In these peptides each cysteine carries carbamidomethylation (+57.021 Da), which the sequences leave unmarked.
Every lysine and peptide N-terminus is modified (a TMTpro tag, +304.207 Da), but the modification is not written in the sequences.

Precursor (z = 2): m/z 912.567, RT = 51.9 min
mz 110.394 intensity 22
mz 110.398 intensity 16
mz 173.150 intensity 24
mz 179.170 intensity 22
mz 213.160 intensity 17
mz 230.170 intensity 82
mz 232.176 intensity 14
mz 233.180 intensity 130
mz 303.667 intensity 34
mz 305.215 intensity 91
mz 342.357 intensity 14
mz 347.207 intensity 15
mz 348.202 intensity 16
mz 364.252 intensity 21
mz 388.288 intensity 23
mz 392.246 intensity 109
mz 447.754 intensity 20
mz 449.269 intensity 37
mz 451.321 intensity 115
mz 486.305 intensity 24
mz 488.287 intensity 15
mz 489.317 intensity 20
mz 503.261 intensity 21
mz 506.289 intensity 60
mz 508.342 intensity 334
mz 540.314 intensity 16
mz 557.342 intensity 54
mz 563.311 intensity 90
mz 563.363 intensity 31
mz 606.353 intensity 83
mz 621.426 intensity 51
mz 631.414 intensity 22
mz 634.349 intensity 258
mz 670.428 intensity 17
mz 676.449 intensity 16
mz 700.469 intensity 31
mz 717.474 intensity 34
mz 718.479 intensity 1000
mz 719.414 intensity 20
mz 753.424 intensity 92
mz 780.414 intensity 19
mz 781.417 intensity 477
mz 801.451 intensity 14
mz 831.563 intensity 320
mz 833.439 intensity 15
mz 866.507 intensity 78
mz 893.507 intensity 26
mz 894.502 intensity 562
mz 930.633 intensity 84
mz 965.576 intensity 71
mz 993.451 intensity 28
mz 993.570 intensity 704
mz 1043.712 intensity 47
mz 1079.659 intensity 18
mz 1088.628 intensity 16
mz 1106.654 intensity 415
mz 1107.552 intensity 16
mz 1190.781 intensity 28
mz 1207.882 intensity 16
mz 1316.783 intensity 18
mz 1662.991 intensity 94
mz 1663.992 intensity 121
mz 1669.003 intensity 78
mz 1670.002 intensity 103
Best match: SGGGAFLVLPLGK
Conf.: confident
PTMs: only the fixed ones
Monoisotopic mass: 1823.1166 Da
Intensity explained: 80%
Bonds covered: 12 of 12
Protein: Coronin-1A (CORO1A, P31146)
Position in protein: 54-66
Measured neutral mass: 1823.119 Da
Specificity: one end was not made by the enzyme
Order not fixed by the main ion series: none
Fragment matches: [(451.321, "y1"), (508.342, "y2"), (621.426, "y3"), (718.479, "y4"), (831.563, "y5"), (930.633, "y6"), (1043.712, "y7"), (1190.781, "y8"), (631.414, "y9 2+"), (392.246, "b1"), (449.269, "b2"), (506.289, "b3"), (563.311, "b4"), (634.349, "b5"), (781.417, "b6"), (894.502, "b7"), (993.570, "b8"), (1106.654, "b9"), (1316.783, "b11"), (700.469, "y4-H2O"), (364.252, "a1"), (606.353, "a5"), (753.424, "a6"), (866.507, "a7"), (965.576, "a8"), (213.160, "LV internal"), (305.215, "tag ion")]

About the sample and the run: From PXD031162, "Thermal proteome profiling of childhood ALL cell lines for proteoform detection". In terms of species, the sample is from Homo sapiens. Sample details: material: cells; health: childhood B cell precursor acute lymphoblastic leukemia; extract: soluble protein after heat treatment; fraction: 56. Digestion was done with trypsin. MS instrument: Q Exactive HF | fragmentation: HCD.